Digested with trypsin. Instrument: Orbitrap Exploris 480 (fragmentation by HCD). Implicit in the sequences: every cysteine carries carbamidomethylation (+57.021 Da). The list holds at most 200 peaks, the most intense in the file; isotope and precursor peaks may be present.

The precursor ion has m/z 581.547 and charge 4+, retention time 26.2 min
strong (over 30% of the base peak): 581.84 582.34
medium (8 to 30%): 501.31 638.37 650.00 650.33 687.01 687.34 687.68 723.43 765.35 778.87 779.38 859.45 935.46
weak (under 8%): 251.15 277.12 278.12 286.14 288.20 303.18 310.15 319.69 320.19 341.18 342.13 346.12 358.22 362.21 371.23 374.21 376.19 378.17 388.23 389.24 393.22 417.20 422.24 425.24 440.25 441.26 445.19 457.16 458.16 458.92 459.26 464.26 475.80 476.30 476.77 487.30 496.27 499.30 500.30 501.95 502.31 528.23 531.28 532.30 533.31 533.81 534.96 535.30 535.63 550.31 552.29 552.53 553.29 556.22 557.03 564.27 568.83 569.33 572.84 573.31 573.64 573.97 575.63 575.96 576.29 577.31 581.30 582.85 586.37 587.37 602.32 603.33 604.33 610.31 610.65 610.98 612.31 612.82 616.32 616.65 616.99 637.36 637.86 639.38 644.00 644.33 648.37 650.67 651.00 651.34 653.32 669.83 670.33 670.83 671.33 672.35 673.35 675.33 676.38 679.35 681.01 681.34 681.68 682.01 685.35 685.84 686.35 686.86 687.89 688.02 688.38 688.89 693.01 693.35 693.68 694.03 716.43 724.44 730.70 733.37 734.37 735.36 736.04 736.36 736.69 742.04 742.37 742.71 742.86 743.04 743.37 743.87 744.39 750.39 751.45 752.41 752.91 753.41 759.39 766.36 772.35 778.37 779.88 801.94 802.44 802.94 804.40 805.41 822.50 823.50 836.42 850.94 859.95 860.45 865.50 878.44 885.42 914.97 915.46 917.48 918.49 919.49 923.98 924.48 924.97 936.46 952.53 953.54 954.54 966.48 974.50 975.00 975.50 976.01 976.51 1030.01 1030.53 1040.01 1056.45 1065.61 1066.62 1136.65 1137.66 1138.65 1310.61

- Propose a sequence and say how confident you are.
  VFETEDVETHALSNIHLNVR
Confidence: confident, 99%

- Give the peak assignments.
  650.33 y17^3 iso1 | 650.00 y17^3 | 638.37 y5 | 501.31 y4 | 859.45 y15^2 | 752.41 y13^2 | 859.95 y15^2 iso1 | 650.67 y17^3 iso2 | 975.00 y17^2 iso1 | 693.35 y18^3 iso1 | 573.31 y15^3 | 687.89 y12^2 | 974.50 y17^2 | 923.98 y16^2 | 752.91 y13^2 iso1 | 924.48 y16^2 iso1 | 637.36 y11^2 | 801.94 y14^2 | 688.38 y12^2 iso1 | 693.01 y18^3 | 319.69 y5^2 | 952.53 y8 | 535.30 y14^3 iso1 | 568.83 y10^2 | 1065.61 y9 | 742.37 y19^3 iso1 | 533.31 y9^2 | 637.86 y11^2 iso1 | 860.45 y15^2 iso2 | 975.50 y17^2 iso2 | 616.32 y16^3 | 802.44 y14^2 iso1 | 346.12 internal TED | 534.96 y14^3 | 693.68 y18^3 iso2 | 388.23 y3 | 753.41 y13^2 iso2 | 616.65 y16^3 iso1 | 1136.65 y10 | 639.38 y5 iso1 | 573.64 y15^3 iso1 | 425.24 y11^3 | 651.00 y17^3 iso3 | 569.33 y10^2 iso1 | 742.04 y19^3 | 953.54 y8 iso1 | 915.46 y16-NH3^2 | 533.81 y9^2 iso1 | 865.50 y7 | 616.99 y16^3 iso2 | 376.19 b3 | 742.71 y19^3 iso2 | 1066.62 y9 iso1 | 464.26 internal HLNV | 573.97 y15^3 iso2 | 751.45 y6 | 914.97 y16-H2O^2 | 476.77 y8^2 | 320.19 y5^2 iso1 | 976.01 y17^2 iso3 | 535.63 y14^3 iso2 | 688.89 y12^2 iso2 | 378.17 internal FET | 459.26 y12^3 iso1 | 501.95 y13^3 | 850.94 y15-NH3^2 | 802.94 y14^2 iso2 | 458.92 y12^3 | 1030.01 y18-H2O^2 | 389.24 y3 iso1 | 743.04 y19^3 iso3 | 445.19 internal TEDV | 954.54 y8 iso2 | 310.15 internal THA